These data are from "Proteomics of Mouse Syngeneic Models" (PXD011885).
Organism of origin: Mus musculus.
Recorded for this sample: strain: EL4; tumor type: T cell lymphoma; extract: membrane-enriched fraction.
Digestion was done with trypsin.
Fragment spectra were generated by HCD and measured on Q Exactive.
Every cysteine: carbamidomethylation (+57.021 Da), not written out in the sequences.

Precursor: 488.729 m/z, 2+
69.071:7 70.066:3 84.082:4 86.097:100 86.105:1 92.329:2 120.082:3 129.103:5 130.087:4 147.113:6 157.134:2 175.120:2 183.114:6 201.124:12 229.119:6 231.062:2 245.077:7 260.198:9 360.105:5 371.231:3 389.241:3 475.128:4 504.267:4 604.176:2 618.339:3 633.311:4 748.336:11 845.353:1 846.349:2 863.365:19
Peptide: IDDEDELK
Est. probability: 99%
PTMs: none
Chemical formula: C40H65N9O19
Share of listed intensity explained: 86%
Cleavages seen: 7 of 7
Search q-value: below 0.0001
Explained peaks:
- 147.11: y1
- 260.20: y2
- 389.24: y3
- 504.27: y4
- 633.31: y5
- 748.34: y6
- 863.37: y7
- 229.12: b2
- 129.10: y1-H2O
- 130.09: y1-NH3
- 371.23: y3-H2O
- 845.35: y7-H2O
- 201.12: a2
- 231.06: internal-DD
- 245.08: internal-DE
- 360.11: internal-DDE
- 475.13: internal-DDED
- 84.08: imm K-NH3
- 86.10: imm L/I